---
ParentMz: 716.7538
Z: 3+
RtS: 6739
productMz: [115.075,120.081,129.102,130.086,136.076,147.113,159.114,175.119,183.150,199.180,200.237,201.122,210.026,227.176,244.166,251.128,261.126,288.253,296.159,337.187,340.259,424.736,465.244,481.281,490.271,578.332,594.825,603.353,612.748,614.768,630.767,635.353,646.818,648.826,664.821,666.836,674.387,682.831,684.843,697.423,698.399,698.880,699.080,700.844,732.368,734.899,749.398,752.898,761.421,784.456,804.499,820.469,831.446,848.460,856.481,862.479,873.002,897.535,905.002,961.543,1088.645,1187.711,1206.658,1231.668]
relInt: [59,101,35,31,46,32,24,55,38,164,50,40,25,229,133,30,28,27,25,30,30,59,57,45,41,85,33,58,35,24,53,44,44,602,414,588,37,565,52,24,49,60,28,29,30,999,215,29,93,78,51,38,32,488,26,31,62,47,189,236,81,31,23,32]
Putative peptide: ILIPPAAGALGNVLSSAIM(ox)VPK (prob. 0.99)
Mods: oxidation on M19
Molecular formula: C98H170N24O27S
Calculated monoisotopic mass: 2147.2388 Da
Mass error: +0.4 ppm
Bond coverage: 14 of 21
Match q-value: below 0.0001
Precursor neutral mass: 2147.240 Da
Annotation:
* 147.113 = y1
* 244.166 = y2
* 490.271 = y4
* 603.353 = y5
* 674.387 = y6
* 761.421 = y7
* 848.460 = y8
* 424.736 = y8(2+)
* 961.543 = y9
* 481.281 = y9(2+)
* 1231.668 = y12
* 856.481 = y18(2+)
* 905.002 = y19(2+)
* 227.176 = b2
* 340.259 = b3
* 804.499 = b9
* 1088.645 = b12
* 1187.711 = b13
* 129.102 = y1-18
* 130.086 = y1-17
* 697.423 = y7-64
* 784.456 = y8-64
* 873.002 = y19-64(2+)
* 199.180 = a2
* 337.187 = PPAA internal
* 465.244 = PPAAGA internal

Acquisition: The sample under study is from Lathyrus oleraceus. Sample conditions: material: chloroplast membrane fraction; extract: sucrose gradient membrane fraction, in-gel tryptic digest. The peptides result from digestion with trypsin. What were the spectra measured on? Orbitrap Eclipse.